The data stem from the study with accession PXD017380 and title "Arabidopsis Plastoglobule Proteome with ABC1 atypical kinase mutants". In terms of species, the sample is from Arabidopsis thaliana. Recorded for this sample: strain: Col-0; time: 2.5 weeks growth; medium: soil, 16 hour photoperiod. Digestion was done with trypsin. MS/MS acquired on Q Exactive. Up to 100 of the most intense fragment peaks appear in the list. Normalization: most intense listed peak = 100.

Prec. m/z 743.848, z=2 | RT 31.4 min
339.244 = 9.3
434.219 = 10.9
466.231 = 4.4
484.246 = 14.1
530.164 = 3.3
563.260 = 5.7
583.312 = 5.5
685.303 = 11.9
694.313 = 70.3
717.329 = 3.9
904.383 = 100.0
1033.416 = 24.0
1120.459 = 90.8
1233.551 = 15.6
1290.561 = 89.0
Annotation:
y3 434.219
y4 563.260
y7 904.383
y9 1120.459
y10 1233.551
y11 1290.561
y12^2+ 694.313
b6 583.312
y12-H2O^2+ 685.303
internal-PGLSE 484.246
Interpretation: VPGLSEPDEEGW(ox)R 70% or none of these 30%